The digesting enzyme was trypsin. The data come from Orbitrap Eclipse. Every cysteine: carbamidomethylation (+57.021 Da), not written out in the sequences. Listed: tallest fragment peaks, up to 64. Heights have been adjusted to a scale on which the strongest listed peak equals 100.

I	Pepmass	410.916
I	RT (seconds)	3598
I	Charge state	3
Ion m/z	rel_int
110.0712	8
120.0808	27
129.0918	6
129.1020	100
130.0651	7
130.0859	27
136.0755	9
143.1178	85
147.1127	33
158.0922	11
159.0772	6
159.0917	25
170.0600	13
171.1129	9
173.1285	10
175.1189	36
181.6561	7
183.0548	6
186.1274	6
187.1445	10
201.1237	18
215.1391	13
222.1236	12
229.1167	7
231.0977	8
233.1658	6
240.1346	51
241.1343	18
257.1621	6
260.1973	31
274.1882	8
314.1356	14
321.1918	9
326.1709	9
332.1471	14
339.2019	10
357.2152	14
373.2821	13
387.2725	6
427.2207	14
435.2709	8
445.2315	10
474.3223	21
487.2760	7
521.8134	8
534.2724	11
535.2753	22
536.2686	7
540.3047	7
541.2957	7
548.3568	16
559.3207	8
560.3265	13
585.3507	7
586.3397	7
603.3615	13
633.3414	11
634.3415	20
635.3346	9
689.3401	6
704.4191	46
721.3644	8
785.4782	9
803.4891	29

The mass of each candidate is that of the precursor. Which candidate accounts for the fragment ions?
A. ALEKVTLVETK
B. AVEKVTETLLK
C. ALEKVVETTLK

Choice B (AVEKVTETLLK).

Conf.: firm
Marked peaks: 129.1020 (y1-H2O); 130.0859 (y1-NH3); 143.1178 (a2); 147.1127 (y1); 171.1129 (b2); 187.1445 (y3^2+); 260.1973 (y2); 314.1356 (int TET-H2O); 332.1471 (int TET); 339.2019 (int VEK-H2O); 357.2152 (int VEK); 373.2821 (y3); 445.2315 (int TETL); 474.3223 (y4); 521.8134 (y9-H2O^2+); 586.3397 (y5-NH3); 704.4191 (y6); 785.4782 (y7-H2O); 803.4891 (y7)